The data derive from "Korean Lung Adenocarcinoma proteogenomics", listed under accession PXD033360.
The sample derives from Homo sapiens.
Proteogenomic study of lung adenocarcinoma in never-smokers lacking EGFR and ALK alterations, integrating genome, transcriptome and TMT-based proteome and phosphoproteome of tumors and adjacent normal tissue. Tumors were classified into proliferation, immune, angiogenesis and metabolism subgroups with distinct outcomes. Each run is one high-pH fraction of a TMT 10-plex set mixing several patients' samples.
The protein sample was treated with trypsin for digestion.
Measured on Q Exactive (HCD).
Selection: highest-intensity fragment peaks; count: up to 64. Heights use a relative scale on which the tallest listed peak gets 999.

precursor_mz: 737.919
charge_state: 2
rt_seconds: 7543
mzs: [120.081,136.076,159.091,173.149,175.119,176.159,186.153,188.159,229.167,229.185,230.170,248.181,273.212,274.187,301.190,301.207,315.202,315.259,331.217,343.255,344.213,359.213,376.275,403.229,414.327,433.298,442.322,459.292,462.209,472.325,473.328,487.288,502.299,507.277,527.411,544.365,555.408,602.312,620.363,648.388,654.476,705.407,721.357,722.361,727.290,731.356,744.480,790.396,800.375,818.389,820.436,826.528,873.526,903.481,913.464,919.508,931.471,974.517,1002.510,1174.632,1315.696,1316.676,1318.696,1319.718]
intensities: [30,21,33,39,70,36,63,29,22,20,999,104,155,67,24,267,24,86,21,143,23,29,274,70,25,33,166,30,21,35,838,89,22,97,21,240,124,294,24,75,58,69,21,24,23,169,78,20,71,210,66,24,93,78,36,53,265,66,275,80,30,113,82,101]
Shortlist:
  [TMT6plex]-AWDESLAPK[TMT6plex], 99%
Modified residues: a TMT 6/10/11-plex tag on the N-terminus and a TMT 6/10/11-plex tag on K9; Molecular formula: C62[13C]8H109N13[15N]2O19; Monoisotopic mass: 1473.8233 Da; Bond coverage: 8 of 8; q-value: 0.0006; Observed mass: 1473.823 Da; Order taken from the database: none
Assigned peaks: 159.091 is Imm-W | 230.170 is whole tag | 273.212 is a1 | 301.207 is b1 | 376.275 is y1 | 459.292 is a2 | 473.328 is y2 | 487.288 is b2 | 544.365 is y3 | 602.312 is b3 | 731.356 is b4 | 744.480 is y5 | 790.396 is a5 | 800.375 is b5-18 | 818.389 is b5 | 873.526 is y6 | 903.481 is a6 | 913.464 is b6-18 | 931.471 is b6 | 974.517 is a7 | 1002.510 is b7 | 1174.632 is y8